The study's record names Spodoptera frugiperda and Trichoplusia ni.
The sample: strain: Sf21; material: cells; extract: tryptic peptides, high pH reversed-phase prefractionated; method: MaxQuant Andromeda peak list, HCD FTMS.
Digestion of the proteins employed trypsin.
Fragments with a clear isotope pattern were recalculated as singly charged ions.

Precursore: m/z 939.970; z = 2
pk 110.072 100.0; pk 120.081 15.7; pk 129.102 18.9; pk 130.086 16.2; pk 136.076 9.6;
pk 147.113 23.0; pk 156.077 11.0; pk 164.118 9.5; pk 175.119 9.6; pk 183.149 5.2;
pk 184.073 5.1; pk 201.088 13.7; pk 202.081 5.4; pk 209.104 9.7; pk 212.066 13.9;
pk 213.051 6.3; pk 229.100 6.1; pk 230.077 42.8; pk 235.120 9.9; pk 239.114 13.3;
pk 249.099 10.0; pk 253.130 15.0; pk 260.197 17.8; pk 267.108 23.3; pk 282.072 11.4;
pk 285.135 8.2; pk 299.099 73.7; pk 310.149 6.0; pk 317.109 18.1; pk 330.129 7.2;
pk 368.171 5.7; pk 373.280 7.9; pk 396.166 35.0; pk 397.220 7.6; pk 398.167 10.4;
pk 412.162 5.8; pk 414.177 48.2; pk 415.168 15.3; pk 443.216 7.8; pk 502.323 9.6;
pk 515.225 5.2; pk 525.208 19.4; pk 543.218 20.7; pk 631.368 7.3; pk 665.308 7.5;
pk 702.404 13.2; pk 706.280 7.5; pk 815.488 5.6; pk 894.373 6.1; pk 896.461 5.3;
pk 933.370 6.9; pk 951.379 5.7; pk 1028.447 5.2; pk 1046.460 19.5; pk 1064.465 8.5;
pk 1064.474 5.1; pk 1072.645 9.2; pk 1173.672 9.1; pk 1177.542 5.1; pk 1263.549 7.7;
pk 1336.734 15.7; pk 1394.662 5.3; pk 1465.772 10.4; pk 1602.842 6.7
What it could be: {"EFHEYTGSLIAEELLK": "90%"}
Modified residues: none; Molecular formula: C86H131N19O28; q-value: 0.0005; Neutral mass: 1877.925 Da
Peaks accounted for: y1 147.11, y2 260.20, y3 373.28, y4 502.32, y5 631.37, y6 702.40, y7 815.49, y11 1173.67, y12 1336.73, y13 1465.77, y14 1602.84, b3 414.18, b4 543.22, b5 706.28, b8 951.38, b9 1064.47, b10 1177.54, y1-H2O 129.10, y1-NH3 130.09, b3-H2O 396.17, b4-H2O 525.21, b8-H2O 933.37, b9-H2O 1046.46, a4 515.23, int. AE 201.09, int. HE-CO 239.11, int. HE-H2O 249.10, int. HE 267.11, int. FH 285.14, int. AEE 330.13, int. IAEE 443.22, immonium H 110.07, immonium F 120.08, immonium Y 136.08